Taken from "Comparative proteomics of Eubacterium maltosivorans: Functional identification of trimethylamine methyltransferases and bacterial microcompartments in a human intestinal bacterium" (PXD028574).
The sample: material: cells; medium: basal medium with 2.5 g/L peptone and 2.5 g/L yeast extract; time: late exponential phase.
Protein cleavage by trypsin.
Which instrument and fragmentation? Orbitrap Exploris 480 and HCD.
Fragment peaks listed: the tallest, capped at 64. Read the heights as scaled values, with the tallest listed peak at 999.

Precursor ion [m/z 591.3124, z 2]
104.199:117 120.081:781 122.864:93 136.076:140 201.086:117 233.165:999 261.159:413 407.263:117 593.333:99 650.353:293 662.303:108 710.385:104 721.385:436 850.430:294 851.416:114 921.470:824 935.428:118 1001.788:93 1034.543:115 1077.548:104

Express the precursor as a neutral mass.
The calculation (m/z − 1.00728) × 2 returns 1180.610 Da.

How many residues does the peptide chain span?
The peptide has 11 residues.

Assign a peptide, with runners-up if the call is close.
* FLAEAGADFIK, confident, 99%

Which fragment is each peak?
| m/z | ion |
|---|---|
| 120.081 | immonium F |
| 201.086 | int(AE) |
| 233.165 | a2 |
| 261.159 | b2 |
| 407.263 | y3 |
| 593.333 | y5 |
| 650.353 | y6 |
| 721.385 | y7 |
| 850.430 | y8 |
| 921.470 | y9 |
| 1034.543 | y10 |

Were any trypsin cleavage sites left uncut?
Missed sites: 0.

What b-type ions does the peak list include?
b2.